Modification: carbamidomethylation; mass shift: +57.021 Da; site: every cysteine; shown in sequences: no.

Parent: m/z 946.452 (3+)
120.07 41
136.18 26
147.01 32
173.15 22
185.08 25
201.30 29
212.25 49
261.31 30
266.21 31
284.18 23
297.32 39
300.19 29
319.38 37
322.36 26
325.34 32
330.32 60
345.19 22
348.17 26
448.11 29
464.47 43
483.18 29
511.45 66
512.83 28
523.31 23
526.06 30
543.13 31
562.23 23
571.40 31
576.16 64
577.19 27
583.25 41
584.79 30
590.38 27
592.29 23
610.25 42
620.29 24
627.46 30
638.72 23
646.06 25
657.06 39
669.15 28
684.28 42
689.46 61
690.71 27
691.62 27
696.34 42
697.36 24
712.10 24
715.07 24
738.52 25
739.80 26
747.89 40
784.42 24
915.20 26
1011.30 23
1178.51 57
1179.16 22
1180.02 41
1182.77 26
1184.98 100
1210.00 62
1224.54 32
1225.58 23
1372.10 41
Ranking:
#1 VTFYVNENGQCSLTTITGYLQEDGK (prob. 0.90)
Calculated monoisotopic mass: 2836.3225 Da
Intensity explained: 26%
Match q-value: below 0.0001
Protein match: Odorant-binding protein 1a (Obp1a, Q9D3H2)
Species: Mus musculus
Observed mass: 2836.334 Da
Ions assigned: 147.01 y1; 448.11 y4; 576.16 y5; 689.46 y6; 345.19 y6^2+; 562.23 y10^2+; 1224.54 y11; 348.17 b3; 610.25 b5; 512.83 b9^2+; 592.29 b5-H2O; 747.89 b13-H2O^2+; 173.15 a2; 483.18 a4; 120.07 imm. F; 577.19 y5 iso1; 1225.58 y11 iso1

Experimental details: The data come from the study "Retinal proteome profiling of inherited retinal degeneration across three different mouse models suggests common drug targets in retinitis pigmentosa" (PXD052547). This one is from Mus musculus. Recorded for this sample: material: retina; genotype: RhoP23H/WT heterozygous; health: retinitis pigmentosa model (autosomal dominant). enzyme=trypsin. For these measurements the instrument was Orbitrap Fusion Lumos and fragmentation was done by HCD. Expect fragment mass errors of up to 0.5 m/z.